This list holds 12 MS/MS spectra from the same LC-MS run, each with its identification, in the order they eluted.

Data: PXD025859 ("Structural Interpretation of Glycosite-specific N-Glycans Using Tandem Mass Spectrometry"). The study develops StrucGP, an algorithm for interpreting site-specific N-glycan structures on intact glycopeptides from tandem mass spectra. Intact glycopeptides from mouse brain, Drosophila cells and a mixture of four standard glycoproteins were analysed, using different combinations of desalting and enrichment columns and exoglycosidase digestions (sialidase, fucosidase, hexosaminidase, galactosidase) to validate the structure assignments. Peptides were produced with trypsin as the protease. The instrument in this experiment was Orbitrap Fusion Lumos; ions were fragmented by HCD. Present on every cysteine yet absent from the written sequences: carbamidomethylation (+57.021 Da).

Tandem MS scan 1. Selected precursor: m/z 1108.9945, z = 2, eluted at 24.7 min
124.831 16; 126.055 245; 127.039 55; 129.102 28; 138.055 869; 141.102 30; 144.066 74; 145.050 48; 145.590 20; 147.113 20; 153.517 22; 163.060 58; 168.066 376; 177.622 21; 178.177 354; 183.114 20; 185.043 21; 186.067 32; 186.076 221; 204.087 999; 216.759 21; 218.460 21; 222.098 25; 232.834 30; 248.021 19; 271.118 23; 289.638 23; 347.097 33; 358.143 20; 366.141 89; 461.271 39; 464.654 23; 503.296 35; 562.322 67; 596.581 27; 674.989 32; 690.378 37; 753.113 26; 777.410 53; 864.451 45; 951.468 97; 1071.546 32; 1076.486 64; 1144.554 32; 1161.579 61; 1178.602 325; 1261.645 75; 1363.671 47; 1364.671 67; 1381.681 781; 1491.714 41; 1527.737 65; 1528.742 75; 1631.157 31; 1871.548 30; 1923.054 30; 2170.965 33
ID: LN[+1038.3751]SSSQTNSLK
Assignment confidence: 0.90
Modifications: an N-glycan of composition HexNAc2Hex3Fuc1 on N2; Chemical formula: C87H149N17O49; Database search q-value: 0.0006
Assignments: y1-H2O (129.102), ox HexNAc fragment (138.055), ox HexNAc fragment (144.066), y1 (147.113), ox HexNAc-2H2O (168.066), ox HexNAc-H2O (186.076), ox HexNAc (204.087), ox HexHexNAc (366.141), y4 (461.271), y5 (562.322), y6 (690.378), y7 (777.410), y8 (864.451), y9 (951.468), Y0 (1178.602), Y1 (1381.681), Y1+Fuc (1527.737), Y1+Fuc M+1 (1528.742)

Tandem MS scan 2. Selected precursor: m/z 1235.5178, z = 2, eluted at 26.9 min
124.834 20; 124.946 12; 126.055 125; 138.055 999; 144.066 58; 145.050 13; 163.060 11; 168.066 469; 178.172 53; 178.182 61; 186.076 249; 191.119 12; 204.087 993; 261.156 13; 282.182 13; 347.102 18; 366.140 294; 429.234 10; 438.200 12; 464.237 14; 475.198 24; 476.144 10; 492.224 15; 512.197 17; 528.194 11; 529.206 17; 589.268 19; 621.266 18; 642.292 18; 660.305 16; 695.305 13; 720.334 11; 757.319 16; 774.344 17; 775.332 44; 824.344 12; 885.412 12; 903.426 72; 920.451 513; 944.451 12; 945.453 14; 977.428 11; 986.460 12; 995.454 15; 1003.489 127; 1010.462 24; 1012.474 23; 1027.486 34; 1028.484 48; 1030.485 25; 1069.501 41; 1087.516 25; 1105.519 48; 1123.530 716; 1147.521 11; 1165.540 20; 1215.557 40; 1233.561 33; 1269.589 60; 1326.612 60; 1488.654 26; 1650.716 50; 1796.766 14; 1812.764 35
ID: LSVECANK plus an N-glycan near 1550 Da; its composition is open
Assignment confidence: 0.90
Assignments: ox HexNAc fragment (138.055), ox HexNAc fragment (144.066), ox HexNAc-2H2O (168.066), ox HexNAc-H2O (186.076), ox HexNAc (204.087), y2 (261.156), b3-H2O (282.182), ox HexHexNAc (366.140), b4 (429.234), y4-NH3 (475.198), y4 (492.224), ox HexHexNAcFuc (512.197), ox Hex2HexNAc (528.194), b5 (589.268), y5 (621.266), b6-H2O (642.292), b6 (660.305), y6 (720.334), b7-NH3 (757.319), b7 (774.344), Y0 (920.451), Y1 (1123.530), Y1+Fuc (1269.589), Y2 (1326.612), Y3 (1488.654), Y4 (1650.716), Y5 (1812.764)

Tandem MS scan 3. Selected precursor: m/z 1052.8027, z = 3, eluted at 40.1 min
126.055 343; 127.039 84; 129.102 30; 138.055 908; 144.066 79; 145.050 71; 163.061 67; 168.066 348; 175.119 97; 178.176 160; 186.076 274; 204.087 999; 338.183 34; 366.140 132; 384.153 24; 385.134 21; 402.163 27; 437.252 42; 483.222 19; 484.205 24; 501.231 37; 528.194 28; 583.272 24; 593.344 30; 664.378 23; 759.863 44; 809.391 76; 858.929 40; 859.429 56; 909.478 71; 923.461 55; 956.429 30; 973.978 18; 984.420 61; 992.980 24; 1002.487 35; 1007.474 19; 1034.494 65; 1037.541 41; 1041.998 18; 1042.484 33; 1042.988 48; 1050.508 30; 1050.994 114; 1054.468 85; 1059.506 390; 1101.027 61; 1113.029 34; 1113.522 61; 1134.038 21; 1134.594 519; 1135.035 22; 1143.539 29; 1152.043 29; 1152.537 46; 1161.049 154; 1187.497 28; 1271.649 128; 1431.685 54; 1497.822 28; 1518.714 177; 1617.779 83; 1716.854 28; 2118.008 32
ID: NGTEVVSCHPQGSTAGVVYR plus an N-glycan near 1038 Da; its composition is open
Assignment confidence: 0.90
Assignments: ox HexNAc fragment (138.055), ox HexNAc fragment (144.066), ox HexNAc-2H2O (168.066), y1 (175.119), ox HexNAc-H2O (186.076), ox HexNAc (204.087), y2 (338.183), ox HexHexNAc (366.140), b4-H2O (384.153), b4-NH3 (385.134), b4 (402.163), y3 (437.252), b5-H2O (483.222), b5-NH3 (484.205), b5 (501.231), ox Hex2HexNAc (528.194), b6-NH3 (583.272), y5 (593.344), y6 (664.378), y14(2+) (759.863), y15(2+) (809.391), y16(2+) (858.929), y16(2+) M+1 (859.429), y9 (909.478), a9 (956.429), y18(2+) (973.978), b9 (984.420), y19(2+) (1002.487), y10 (1037.541), Y0(2+) (1059.506), y11 (1134.594), Y1(2+) (1161.049), y12 (1271.649), y13 (1431.685), y14 (1518.714), y15 (1617.779), y16 (1716.854), Y0 (2118.008)

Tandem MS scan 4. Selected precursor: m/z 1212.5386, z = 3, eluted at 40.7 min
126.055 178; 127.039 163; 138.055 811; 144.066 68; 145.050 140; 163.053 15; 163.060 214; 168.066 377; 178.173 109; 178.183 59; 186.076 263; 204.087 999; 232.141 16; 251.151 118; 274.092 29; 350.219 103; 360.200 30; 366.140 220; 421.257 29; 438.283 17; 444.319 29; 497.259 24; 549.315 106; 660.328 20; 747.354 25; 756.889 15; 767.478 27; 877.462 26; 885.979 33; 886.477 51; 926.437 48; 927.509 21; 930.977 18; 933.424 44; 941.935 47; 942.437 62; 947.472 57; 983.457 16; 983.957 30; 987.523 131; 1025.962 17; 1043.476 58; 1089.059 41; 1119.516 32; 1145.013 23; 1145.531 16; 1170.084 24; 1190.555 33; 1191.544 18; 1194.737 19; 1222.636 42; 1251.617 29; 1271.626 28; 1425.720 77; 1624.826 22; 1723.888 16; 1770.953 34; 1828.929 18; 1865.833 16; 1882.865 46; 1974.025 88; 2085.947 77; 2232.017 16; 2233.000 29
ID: LHVAQPEN[+1864.6342]DSHVALLK
Assignment confidence: 0.90
Modifications: an N-glycan of composition HexNAc2Hex9 on N8; Chemical formula: C148H243N25O79; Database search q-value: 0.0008
Assignments: ox HexNAc fragment (138.055), ox HexNAc fragment (144.066), ox HexNAc-2H2O (168.066), ox HexNAc-H2O (186.076), ox HexNAc (204.087), b2 (251.151), b3 (350.219), ox HexHexNAc (366.140), b4 (421.257), y4 (444.319), b5 (549.315), y7 (767.478), Y0(2+) (885.979), Y0(2+) M+1 (886.477), Y1(2+) (987.523), Y2(2+) (1089.059), Y3(2+) (1170.084), y11 (1222.636), Y0 (1770.953), Y1 (1974.025)

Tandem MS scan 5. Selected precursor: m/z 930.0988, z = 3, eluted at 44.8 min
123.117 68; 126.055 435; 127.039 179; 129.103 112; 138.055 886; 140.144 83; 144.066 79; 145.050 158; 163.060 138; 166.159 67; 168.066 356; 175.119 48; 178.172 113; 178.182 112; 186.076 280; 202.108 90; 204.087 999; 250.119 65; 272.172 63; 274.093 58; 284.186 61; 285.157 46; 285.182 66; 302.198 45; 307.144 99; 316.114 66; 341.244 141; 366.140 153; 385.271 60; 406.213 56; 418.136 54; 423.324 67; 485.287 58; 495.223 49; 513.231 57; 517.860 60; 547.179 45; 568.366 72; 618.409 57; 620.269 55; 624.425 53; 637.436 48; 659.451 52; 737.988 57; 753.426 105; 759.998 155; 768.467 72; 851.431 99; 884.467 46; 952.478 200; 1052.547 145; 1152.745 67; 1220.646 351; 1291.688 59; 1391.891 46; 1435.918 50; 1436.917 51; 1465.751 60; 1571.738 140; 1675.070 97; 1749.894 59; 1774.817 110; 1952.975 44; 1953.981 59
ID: GNLSSAPAPAMPTALHSK, glycosylated (about 1038 Da of glycan, composition uncertain)
Assignment confidence: 0.90
Assignments: y1-H2O (129.103), ox HexNAc fragment (138.055), ox HexNAc fragment (144.066), ox HexNAc-2H2O (168.066), ox HexNAc-H2O (186.076), ox HexNAc (204.087), b3 (285.157), ox HexHexNAc (366.140), b6-NH3 (513.231), y7 (753.426), y8 (884.467), y12 (1220.646), y13 (1291.688), y15 (1465.751), Y0 (1749.894), Y1 (1952.975), Y1 M+1 (1953.981)

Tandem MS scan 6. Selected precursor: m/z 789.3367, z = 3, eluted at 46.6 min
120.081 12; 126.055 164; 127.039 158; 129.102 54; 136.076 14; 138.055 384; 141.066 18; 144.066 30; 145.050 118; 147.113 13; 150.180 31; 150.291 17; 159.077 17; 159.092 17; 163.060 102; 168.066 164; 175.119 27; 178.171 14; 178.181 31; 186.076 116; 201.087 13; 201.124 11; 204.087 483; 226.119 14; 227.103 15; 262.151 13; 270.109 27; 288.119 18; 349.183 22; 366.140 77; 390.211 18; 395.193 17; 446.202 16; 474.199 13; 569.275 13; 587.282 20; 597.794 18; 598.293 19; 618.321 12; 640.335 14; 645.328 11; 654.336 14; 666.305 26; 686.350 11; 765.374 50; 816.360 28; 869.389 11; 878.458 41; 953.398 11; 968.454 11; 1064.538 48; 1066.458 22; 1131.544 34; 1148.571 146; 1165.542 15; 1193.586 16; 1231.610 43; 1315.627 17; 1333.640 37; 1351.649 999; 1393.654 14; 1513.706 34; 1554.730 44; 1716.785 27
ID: GTEWLVN[+1216.4229]SSR via the M+1 peak
Assignment confidence: 0.90
Modifications: an N-glycan of composition HexNAc2Hex5 on N7; Chemical formula: C95H153N17O52; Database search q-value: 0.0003
Assignments: ox HexNAc fragment (138.055), b2-H2O (141.066), ox HexNAc fragment (144.066), b2 (159.077), immonium W (159.092), ox HexNAc-2H2O (168.066), y1 (175.119), ox HexNAc-H2O (186.076), ox HexNAc (204.087), y2 (262.151), b3-H2O (270.109), b3 (288.119), y3 (349.183), ox HexHexNAc (366.140), y4-NH3 (446.202), b4 (474.199), b5-H2O (569.275), b5 (587.282), b6 (686.350), Y0 (1148.571), Y1 (1351.649), Y2 (1554.730), Y3 (1716.785)

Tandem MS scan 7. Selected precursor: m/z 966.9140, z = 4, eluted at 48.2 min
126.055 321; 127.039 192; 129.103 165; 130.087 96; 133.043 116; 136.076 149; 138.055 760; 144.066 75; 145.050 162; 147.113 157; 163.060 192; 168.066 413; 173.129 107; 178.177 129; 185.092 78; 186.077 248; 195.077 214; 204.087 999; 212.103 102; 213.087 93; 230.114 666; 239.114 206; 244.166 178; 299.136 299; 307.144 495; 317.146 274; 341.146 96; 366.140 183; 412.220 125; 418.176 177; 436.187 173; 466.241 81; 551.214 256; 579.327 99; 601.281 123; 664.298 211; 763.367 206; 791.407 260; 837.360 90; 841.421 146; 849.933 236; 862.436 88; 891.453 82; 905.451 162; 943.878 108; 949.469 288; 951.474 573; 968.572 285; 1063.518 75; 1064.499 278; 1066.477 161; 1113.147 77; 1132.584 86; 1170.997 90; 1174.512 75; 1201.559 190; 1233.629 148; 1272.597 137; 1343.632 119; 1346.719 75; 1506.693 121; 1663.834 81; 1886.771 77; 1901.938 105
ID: THNLTNLNPDLQYR, glycosylated (about 2165 Da of glycan, composition uncertain), taking the precursor as the M+1 isotope peak
Assignment confidence: 0.90
Assignments: immonium Y (136.076), ox HexNAc fragment (138.055), ox HexNAc fragment (144.066), ox HexNAc-2H2O (168.066), ox HexNAc-H2O (186.077), ox HexNAc (204.087), b2 (239.114), ox HexHexNAc (366.140), b4 (466.241), y4 (579.327), y6 (791.407), Y0(2+) (849.933), y7 (905.451), Y1(2+) (951.474), y9 (1132.584), b11 (1233.629), y11 (1346.719), Y1 (1901.938)

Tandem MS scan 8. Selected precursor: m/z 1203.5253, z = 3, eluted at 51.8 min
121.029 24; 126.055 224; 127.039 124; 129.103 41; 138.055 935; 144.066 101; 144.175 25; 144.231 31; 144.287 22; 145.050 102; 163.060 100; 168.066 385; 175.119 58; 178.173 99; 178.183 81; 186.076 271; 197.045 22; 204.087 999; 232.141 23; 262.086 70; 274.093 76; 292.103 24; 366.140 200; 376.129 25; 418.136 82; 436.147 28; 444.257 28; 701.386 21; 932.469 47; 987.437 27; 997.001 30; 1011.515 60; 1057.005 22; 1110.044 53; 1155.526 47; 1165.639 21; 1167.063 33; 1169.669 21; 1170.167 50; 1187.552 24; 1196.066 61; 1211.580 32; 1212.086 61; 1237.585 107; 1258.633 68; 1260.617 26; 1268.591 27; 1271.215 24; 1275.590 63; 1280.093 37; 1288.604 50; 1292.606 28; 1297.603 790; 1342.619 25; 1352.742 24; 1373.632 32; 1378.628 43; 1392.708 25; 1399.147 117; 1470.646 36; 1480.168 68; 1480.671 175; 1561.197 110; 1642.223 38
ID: TCNPETFPLRNESLQCPTAR plus an N-glycan near 1216 Da; its composition is open, taking the precursor as the M+1 isotope peak
Assignment confidence: 0.90
Assignments: ox HexNAc fragment (138.055), ox HexNAc fragment (144.066), ox HexNAc-2H2O (168.066), y1 (175.119), ox HexNAc-H2O (186.076), ox HexNAc (204.087), b2 (262.086), ox HexHexNAc (366.140), b3 (376.129), y4 (444.257), y8 (932.469), y18-NH3(2+) (1057.005), Y0(2+) (1196.066), Y1(2+) (1297.603), Y2(2+) (1399.147), Y3(2+) (1480.168), Y3(2+) M+1 (1480.671), Y4(2+) (1561.197), Y5(2+) (1642.223)

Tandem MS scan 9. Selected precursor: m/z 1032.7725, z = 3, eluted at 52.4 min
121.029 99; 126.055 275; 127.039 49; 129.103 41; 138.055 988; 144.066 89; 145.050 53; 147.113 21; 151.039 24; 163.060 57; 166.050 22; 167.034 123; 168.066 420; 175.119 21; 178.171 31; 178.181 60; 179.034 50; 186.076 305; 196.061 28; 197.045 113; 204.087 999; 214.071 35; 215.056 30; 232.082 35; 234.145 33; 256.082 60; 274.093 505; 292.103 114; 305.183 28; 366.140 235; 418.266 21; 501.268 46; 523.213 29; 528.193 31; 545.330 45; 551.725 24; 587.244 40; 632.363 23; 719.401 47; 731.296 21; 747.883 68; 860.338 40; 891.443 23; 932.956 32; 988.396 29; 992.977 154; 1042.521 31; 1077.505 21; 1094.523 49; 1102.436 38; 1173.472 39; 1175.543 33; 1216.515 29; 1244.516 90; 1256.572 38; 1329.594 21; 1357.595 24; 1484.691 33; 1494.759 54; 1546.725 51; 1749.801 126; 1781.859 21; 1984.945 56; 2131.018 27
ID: GNYSCFVSSPSITK, glycosylated (about 1550 Da of glycan, composition uncertain)
Assignment confidence: 0.90
Assignments: y1-H2O (129.103), ox HexNAc fragment (138.055), ox HexNAc fragment (144.066), y1 (147.113), ox HexNAc-2H2O (168.066), ox HexNAc-H2O (186.076), ox HexNAc (204.087), ox HexHexNAc (366.140), ox Hex2HexNAc (528.193), y5 (545.330), y6 (632.363), y7 (719.401), Y0 (1546.725), Y1 (1749.801)

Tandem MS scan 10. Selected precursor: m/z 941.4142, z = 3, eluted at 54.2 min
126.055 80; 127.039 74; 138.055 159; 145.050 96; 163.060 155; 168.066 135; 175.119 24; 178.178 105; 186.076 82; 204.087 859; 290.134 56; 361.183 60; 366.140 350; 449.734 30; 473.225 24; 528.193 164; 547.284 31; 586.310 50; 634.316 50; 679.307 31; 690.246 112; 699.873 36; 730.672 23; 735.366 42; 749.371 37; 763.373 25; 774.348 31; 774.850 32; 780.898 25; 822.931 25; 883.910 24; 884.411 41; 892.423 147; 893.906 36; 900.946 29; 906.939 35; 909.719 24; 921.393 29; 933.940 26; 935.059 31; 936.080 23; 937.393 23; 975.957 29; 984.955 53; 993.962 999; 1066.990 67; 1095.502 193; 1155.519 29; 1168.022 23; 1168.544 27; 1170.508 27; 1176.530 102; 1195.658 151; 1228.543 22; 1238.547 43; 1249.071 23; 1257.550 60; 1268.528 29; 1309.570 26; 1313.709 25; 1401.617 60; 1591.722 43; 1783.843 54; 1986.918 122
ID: EETLLYDN[+1038.3751]ATSSVADR
Assignment confidence: 0.90
Modifications: an N-glycan of composition HexNAc2Hex3Fuc1 on N8; Chemical formula: C114H184N22O60; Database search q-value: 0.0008
Assignments: ox HexNAc fragment (138.055), ox HexNAc-2H2O (168.066), y1 (175.119), ox HexNAc-H2O (186.076), ox HexNAc (204.087), y3 (361.183), ox HexHexNAc (366.140), b4 (473.225), ox Hex2HexNAc (528.193), y5 (547.284), b5 (586.310), y6 (634.316), Y2(3+) (730.672), y7 (735.366), b6 (749.371), y14(2+) (763.373), Y0(2+) (892.423), Y1(2+) (993.962), Y1+Fuc(2+) (1066.990), Y2(2+) (1095.502), Y3(2+) (1176.530), Y4(2+) (1257.550), b15-H2O (1591.722), Y0 (1783.843), Y1 (1986.918)

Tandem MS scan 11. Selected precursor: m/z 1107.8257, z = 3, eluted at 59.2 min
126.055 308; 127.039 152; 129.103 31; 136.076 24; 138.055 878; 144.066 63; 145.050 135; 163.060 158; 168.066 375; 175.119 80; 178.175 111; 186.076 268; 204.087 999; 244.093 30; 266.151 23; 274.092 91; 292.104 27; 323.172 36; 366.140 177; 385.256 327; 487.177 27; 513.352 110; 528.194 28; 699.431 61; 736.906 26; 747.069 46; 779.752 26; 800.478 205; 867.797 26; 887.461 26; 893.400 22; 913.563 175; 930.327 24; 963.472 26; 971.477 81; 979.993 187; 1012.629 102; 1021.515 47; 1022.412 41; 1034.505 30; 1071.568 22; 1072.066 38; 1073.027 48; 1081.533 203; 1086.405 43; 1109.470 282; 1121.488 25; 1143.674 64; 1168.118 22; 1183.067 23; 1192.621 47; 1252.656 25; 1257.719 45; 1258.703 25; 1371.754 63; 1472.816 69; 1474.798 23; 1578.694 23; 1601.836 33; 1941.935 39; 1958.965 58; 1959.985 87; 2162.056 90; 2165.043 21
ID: GEGNETNNMVITWKPLR with an N-glycan of about 1362 Da, composition not settled
Assignment confidence: 0.90
Assignments: ox HexNAc fragment (138.055), ox HexNAc fragment (144.066), ox HexNAc-2H2O (168.066), y1 (175.119), ox HexNAc-H2O (186.076), ox HexNAc (204.087), b3 (244.093), ox HexHexNAc (366.140), y3 (385.256), b5 (487.177), y4 (513.352), ox Hex2HexNAc (528.194), y5 (699.431), y12(2+) (736.906), y6 (800.478), y7 (913.563), b9-NH3 (930.327), Y0(2+) (979.993), y8 (1012.629), Y1(2+) (1081.533), y9 (1143.674), Y2(2+) (1183.067), y10 (1257.719), y11 (1371.754), y12 (1472.816), y13 (1601.836), Y0 (1958.965), Y0 M+1 (1959.985), Y1 (2162.056)

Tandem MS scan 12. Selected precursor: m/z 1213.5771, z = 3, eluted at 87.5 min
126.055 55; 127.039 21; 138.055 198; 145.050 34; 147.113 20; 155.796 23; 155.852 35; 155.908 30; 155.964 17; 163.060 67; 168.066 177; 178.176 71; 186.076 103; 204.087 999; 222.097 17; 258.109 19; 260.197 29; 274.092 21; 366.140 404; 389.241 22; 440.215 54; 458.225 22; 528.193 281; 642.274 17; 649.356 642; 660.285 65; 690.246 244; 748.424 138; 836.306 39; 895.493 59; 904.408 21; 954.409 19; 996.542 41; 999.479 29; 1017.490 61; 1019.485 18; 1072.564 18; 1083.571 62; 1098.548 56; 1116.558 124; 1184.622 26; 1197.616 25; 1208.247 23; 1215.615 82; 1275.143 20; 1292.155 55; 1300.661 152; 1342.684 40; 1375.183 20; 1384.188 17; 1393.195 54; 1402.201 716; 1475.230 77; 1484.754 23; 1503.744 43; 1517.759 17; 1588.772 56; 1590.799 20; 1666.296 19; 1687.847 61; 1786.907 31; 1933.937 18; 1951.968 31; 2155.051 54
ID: EQTVSDPFLVVSNTSTFVPYEIK with an N-glycan of about 1038 Da, composition not settled
Assignment confidence: 0.90
Assignments: ox HexNAc fragment (138.055), y1 (147.113), ox HexNAc-2H2O (168.066), ox HexNAc-H2O (186.076), ox HexNAc (204.087), b2 (258.109), y2 (260.197), ox HexHexNAc (366.140), y3 (389.241), b4-H2O (440.215), b4 (458.225), ox Hex2HexNAc (528.193), b6-H2O (642.274), y5 (649.356), b6 (660.285), y6 (748.424), y7 (895.493), b8 (904.408), y8 (996.542), b9-H2O (999.479), b9 (1017.490), y9 (1083.571), b10-H2O (1098.548), b10 (1116.558), y10 (1184.622), b11-H2O (1197.616), Y0(2+) (1300.661), Y1(2+) (1402.201), Y1+Fuc(2+) (1475.230), y13 (1484.754), Y2(2+) (1503.744), b14 (1517.759), b18 (1951.968)